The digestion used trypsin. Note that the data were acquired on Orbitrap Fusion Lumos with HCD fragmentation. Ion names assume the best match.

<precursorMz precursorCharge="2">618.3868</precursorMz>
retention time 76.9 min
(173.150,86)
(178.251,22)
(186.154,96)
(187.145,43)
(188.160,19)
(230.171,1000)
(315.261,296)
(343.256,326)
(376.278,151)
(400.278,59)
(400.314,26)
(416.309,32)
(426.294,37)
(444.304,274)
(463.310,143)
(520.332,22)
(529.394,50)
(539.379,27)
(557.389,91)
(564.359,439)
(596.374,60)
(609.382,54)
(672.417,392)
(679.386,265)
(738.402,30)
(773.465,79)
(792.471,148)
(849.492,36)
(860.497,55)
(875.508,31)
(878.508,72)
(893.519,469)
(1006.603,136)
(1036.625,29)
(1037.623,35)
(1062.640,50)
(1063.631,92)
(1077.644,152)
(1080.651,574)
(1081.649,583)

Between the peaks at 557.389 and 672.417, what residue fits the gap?
The gap is 115.028, which matches aspartate (D), residue mass 115.027.

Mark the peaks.
376.278: y1 +K[+229.1629]
463.310: y2 +S
564.359: y3 +T
679.386: y4 +D
792.471: y5 +I
893.519: y6 +T
343.256: b1 +[+229.1629]-I
444.304: b2 +T
557.389: b3 +I
672.417: b4 +D
773.465: b5 +T
860.497: b6 +S
875.508: y6-H2O
426.294: b2-H2O
539.379: b3-H2O
315.261: a1
416.309: a2
529.394: a3
609.382: precursor-H2O++
230.171: cleaved tag

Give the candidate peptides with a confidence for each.
1. [+229.1629]-ITIDTSK[+229.1629] 99%

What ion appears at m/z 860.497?
The peak at m/z 860.497 is assigned to b6, which represents the first 6 residues (ITIDTS), charge 1+.

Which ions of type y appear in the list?
y1, y2, y3, y4, y5 and y6.